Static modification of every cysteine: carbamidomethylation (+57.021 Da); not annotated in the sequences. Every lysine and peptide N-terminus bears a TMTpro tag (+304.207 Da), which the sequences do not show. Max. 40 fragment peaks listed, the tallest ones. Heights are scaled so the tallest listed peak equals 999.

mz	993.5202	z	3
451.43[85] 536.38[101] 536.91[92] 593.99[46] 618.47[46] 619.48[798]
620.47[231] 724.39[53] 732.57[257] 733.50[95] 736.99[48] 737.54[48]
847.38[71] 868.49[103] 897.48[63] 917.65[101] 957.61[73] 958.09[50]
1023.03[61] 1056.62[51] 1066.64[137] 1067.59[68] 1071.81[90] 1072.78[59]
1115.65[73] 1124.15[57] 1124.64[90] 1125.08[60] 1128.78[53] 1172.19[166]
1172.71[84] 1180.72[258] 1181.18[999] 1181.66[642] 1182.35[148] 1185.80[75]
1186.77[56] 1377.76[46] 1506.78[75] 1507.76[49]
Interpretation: CSATGSPTPTLEWTGGPGGQLPAK 99%
Formula: C118[13C]14H210N30[15N]4O41S
Calculated monoisotopic mass: 2977.5465 Da
Share of listed intensity explained: 51%
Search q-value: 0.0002
Observed mass: 2977.539 Da
Residues the ladder does not order: C1-T4, G5-S6, P7-T8, P9-L11, W13-T14, P17-G18, G19-Q20, P22-A23
Interpreted peaks:
451.43[85][y1] 536.38[101][y8++] 536.91[92][n/a] 593.99[46][n/a] 618.47[46][n/a] 619.48[798][y3]
620.47[231][y3 isotope] 724.39[53][b4] 732.57[257][y4] 733.50[95][y4 isotope] 736.99[48][y12++] 737.54[48][n/a]
847.38[71][n/a] 868.49[103][b6] 897.48[63][b14++] 917.65[101][y6] 957.61[73][n/a] 958.09[50][n/a]
1023.03[61][n/a] 1056.62[51][n/a] 1066.64[137][b8] 1067.59[68][b8 isotope] 1071.81[90][y8] 1072.78[59][y8 isotope]
1115.65[73][n/a] 1124.15[57][b20++] 1124.64[90][n/a] 1125.08[60][n/a] 1128.78[53][y9] 1172.19[166][n/a]
1172.71[84][n/a] 1180.72[258][b21++] 1181.18[999][n/a] 1181.66[642][n/a] 1182.35[148][n/a] 1185.80[75][y10]
1186.77[56][y10 isotope] 1377.76[46][b11] 1506.78[75][b12] 1507.76[49][b12 isotope]

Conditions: The sample analysed here came from Homo sapiens. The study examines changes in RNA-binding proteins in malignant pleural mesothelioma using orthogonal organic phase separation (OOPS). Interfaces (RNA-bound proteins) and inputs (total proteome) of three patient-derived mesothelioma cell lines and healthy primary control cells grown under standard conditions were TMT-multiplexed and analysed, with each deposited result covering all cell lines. Digestion was done with trypsin. The peptide ions were fragmented by CID; the mass spectrometer was Orbitrap Fusion Lumos. Fragment tolerance: 0.5 m/z.